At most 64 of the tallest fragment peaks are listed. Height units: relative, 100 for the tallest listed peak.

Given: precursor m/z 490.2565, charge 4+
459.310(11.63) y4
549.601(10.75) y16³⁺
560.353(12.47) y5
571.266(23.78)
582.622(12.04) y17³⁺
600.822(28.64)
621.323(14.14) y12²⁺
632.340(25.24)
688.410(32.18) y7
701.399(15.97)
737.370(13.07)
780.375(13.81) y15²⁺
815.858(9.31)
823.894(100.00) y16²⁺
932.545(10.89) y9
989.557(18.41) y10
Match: IVVSSC(+71.04)GHDGPFGATGVKR
How sure: 0.70
Measured neutral mass: 1956.997 Da

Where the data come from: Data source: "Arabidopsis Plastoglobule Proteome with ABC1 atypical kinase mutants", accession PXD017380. Organism of origin: Arabidopsis thaliana. Sample conditions: strain: Col-0; time: 2.5 weeks growth; medium: soil, 16 hour photoperiod. The protease here was trypsin. Source instrument: Q Exactive.